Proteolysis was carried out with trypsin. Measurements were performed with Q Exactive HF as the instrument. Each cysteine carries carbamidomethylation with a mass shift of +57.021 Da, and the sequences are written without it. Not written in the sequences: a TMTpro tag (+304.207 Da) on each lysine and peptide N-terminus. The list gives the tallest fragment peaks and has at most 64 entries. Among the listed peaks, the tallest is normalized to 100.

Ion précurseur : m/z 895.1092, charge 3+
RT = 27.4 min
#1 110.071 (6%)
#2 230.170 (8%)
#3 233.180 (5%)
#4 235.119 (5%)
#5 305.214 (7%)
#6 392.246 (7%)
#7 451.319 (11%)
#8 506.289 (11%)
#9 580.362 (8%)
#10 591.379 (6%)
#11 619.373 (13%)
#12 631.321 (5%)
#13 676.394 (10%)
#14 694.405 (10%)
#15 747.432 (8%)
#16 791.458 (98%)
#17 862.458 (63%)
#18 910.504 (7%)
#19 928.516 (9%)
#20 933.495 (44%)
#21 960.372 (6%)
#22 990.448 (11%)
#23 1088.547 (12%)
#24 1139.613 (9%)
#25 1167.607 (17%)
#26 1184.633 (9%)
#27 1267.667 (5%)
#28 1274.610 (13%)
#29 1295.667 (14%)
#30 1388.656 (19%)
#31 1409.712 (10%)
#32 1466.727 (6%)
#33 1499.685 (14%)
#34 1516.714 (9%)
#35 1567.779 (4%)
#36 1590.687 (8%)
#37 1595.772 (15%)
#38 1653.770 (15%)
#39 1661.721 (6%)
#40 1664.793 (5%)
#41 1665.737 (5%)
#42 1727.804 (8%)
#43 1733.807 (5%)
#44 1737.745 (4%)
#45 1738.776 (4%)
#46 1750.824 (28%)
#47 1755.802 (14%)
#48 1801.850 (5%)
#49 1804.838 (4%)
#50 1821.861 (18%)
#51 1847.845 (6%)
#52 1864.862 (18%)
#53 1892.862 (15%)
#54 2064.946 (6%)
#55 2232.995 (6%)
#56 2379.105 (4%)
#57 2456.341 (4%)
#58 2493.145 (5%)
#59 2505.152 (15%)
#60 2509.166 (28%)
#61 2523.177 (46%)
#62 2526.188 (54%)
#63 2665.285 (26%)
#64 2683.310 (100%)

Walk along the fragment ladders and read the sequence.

The neutral mass of the precursor (m/z 895.1092, 3+) is 2682.306 Da.

y ions, from the C-terminus, starting at water plus a proton (19.018):
y1 451.319: +432.301 = K(+304.21)
y2 580.362: +129.043 = E
y3 694.405: +114.043 = N
y4 791.458: +97.053 = P
y5 928.516: +137.058 = H
y6 1088.547: +160.031 = C(+57.02)
y ion 1274.610: +186.063 = tentatively W, or A + D, or E + G, order unknown
y ion 1388.656: +114.046 = N
y ion 1516.714: +128.058 = Q
y ion 1653.770: +137.056 = H
y ion 1750.824: +97.054 = P
y ion 1821.861: +71.037 = A
y ion 2064.946: +243.085 = tentatively D + Q, or E + N, or G + W, order unknown
From the last y ion up to MH+: 618.37 = a gap, left open

The b series is read from the N-terminus and starts from a proton (1.007):
b1 392.246: +391.239 = S with the terminal +304.21
b2 506.289: +114.043 = N
b3 619.373: +113.084 = L/I
b4 676.394: +57.021 = G
b5 747.432: +71.038 = A
b6 862.458: +115.026 = D
b7 933.495: +71.037 = A
b9 1167.607: +234.112 = tentatively A + Y, or F + S, or H + P, order unknown
b10 1295.667: +128.060 = Q
b11 1409.712: +114.045 = N
b12 1466.727: +57.015 = G
b13 1595.772: +129.045 = E
b14 1755.802: +160.030 = C(+57.02)
b15 1892.862: +137.060 = H
b ion 2232.995: +340.133 = a gap, left open
Delta mass, final b ion to full peptide (MH+ minus water): 432.31 = K(+304.21)

So the match is SNLGADAPHQNGECHPNEK, and its mass works out to 2682.307 Da. The steps do not tell L from I, so the letters chosen there are not shown by the ladders.

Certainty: 0.99
Peak labels: 2683.31 = parent, 791.46 = y_4, 862.46 = b_6, 933.50 = b_7, 1750.82 = y_12, 1388.66 = y_9, 1864.86 = a_15, 1821.86 = y_13, 1167.61 = b_9, 1653.77 = y_11, 1892.86 = b_15, 1595.77 = b_13, 1755.80 = b_14, 1499.69 = y_10-NH3, 1295.67 = b_10, 619.37 = b_3, 1274.61 = y_8, 1088.55 = y_6, 451.32 = y_1, 506.29 = b_2, 1409.71 = b_11, 676.39 = b_4, 694.41 = y_3, 1139.61 = a_9, 1516.71 = y_10, 928.52 = y_5, 1727.80 = a_14, 747.43 = b_5, 580.36 = y_2, 910.50 = y_5-H2O, 392.25 = b_1, 305.21 = tag ion, 110.07 = H immonium, 2064.95 = y_16, 2233.00 = b_18, 1466.73 = b_12, 591.38 = a_3, 1733.81 = y_12-NH3, 235.12 = internal-PH, 1267.67 = a_10, 1804.84 = y_13-NH3, 1738.78 = b_14-NH3, 1567.78 = a_13